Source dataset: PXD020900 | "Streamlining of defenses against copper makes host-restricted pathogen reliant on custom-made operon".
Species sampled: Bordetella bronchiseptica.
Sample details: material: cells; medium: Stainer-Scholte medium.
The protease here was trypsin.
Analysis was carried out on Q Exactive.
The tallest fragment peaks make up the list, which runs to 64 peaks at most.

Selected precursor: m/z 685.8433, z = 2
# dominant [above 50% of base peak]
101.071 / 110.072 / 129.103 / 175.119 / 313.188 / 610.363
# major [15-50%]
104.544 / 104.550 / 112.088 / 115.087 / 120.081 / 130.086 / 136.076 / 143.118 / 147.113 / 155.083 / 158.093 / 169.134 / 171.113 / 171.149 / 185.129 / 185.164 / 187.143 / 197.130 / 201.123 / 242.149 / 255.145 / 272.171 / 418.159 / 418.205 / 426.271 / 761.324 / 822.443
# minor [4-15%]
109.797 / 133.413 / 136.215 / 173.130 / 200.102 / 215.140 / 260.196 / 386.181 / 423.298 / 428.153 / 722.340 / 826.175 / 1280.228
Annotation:
175.119  y1 +R
272.171  y2 +P
610.363  y6
822.443  y8 +PD
386.181  b3 +NDR
761.324  b6 +YPD
158.093  y1-NH3
255.145  y2-NH3
112.088  imm(R-NH3)
136.076  imm(Y)
Peptide: NDRYPDAPAVPR [90%]
Molecular formula: C59H91N19O19
Bonds covered: 5 of 11
Protein's organism: Bordetella bronchiseptica
Neutral mass: 1369.672 Da